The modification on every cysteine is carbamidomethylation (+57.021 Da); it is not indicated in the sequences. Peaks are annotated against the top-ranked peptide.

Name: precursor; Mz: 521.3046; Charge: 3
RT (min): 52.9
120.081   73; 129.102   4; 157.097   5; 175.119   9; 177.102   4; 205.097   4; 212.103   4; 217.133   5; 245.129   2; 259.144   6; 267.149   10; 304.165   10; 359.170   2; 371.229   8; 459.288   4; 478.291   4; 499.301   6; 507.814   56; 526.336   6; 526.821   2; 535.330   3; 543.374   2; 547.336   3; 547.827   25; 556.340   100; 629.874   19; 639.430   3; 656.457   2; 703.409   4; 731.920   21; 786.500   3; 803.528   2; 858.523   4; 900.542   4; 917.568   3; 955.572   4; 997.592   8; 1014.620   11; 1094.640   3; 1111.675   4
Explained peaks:
- y9++, 556.340
- imm. F, 120.081
- y8++, 507.814
- y9-NH3++, 547.827
- y12++, 731.920
- y10++, 629.874
- y8, 1014.620
- b3, 304.165
- y1, 175.119
- y8-NH3, 997.592
- y8-NH3++, 499.301
- b2, 157.097
- FP-CO internal, 217.133
- y7-NH3, 900.542
- y11++, 703.409
- y7++, 459.288
- GF internal, 205.097
- a2, 129.102
- GF-CO internal, 177.102
- PN internal, 212.103
- y9, 1111.675
- y7, 917.568
- y6-NH3, 786.500
- y5-NH3, 639.430
- y9-NH3, 1094.640
- PNF internal, 359.170
- y5, 656.457
- y4, 543.374
- y6, 803.528
- FP internal, 245.129
Best match: VGFFPPNFIIRVR
Estimated confidence: 99%
Modifications: none
Calculated mass: 1560.8929 Da
Precursor error: -0.6 ppm
Share of listed intensity explained: 89%
Cleavages seen: 10 of 12
Order not shown by the fragments: I10-V12

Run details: Experimental condition: run type: standard. Note that fragmentation was by HCD. Source: synthetic peptides.